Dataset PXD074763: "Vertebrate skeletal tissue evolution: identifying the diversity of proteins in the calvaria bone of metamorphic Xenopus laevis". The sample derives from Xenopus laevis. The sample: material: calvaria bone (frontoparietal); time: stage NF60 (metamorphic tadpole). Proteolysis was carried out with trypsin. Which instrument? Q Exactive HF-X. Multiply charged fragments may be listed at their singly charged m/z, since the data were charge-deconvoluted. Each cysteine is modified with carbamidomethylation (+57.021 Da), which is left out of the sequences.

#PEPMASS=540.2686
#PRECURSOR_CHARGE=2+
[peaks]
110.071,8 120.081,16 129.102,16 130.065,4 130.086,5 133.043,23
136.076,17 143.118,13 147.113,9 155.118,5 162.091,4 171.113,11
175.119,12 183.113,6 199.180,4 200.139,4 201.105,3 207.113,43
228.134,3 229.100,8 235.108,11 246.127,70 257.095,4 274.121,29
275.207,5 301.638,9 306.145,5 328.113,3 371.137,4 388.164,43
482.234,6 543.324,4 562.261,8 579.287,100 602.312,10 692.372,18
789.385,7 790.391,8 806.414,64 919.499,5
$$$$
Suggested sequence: CLNLPGSYR (40%) / CINIPGSYR (40%) / CLNIPGSYR (15%)
Leucine and isoleucine cannot be told apart here.
Labelled peaks (top candidate): [(133.043, "a1"), (136.076, "imm. Y"), (175.119, "y1"), (200.139, "internal-LN-CO"), (228.134, "internal-LN"), (246.127, "a2"), (274.121, "b2"), (371.137, "b3-NH3"), (388.164, "b3"), (482.234, "y4"), (562.261, "y5-NH3"), (579.287, "y5"), (692.372, "y6"), (789.385, "y7-NH3"), (806.414, "y7"), (919.499, "y8")]